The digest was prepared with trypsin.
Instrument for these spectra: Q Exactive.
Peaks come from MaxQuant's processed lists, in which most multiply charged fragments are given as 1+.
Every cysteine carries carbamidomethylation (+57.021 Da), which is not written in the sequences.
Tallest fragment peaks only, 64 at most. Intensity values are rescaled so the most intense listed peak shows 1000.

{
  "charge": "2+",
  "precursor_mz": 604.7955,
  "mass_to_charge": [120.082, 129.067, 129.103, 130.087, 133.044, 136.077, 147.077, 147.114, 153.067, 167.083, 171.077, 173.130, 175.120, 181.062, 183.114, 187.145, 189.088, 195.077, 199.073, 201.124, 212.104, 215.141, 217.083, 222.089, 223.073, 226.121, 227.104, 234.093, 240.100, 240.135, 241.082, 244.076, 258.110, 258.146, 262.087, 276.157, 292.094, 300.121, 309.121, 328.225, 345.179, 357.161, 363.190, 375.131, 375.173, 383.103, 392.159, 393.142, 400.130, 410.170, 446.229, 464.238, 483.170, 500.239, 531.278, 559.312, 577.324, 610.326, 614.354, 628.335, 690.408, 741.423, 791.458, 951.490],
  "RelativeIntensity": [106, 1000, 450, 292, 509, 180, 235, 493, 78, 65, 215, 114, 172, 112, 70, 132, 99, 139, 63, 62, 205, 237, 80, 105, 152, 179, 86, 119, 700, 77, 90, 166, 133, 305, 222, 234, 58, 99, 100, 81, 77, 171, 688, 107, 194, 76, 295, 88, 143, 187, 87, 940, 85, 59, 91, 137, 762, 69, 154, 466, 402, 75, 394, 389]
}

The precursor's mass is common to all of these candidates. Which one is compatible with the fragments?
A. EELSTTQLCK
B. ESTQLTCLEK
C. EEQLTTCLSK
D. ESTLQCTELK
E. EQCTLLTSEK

Answer: E
Matched fragment ions of the b and y series: 1 for A, 4 for B, 2 for C, 3 for D and 9 for E.

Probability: 99%
Annotation: y(4) (464.238), y(5) (577.324), b(2)-18 (240.100), y(3) (363.190), imm. C(cam) (133.044), y(1) (147.114), y(1)-18 (129.103), y(6) (690.408), y(7) (791.458), y(8) (951.490), y(2)-18 (258.146), y(1)-17 (130.087), internal TL (215.141), y(2) (276.157), internal CT (262.087), internal TS-18 (171.077), internal CTL (375.173), internal CTL-18 (357.161), internal CT-18 (244.076), b(3)-18 (400.130), y(5)-18 (559.312), b(2) (258.110), internal TL-28 (187.145), internal CT-28 (234.093), internal TS (189.088), y(9)-18(2+) (531.278), b(2)-17 (241.082), y(4)-18 (446.229), internal TLL (328.225), internal SE (217.083), y(3)-18 (345.179), internal SE-18 (199.073)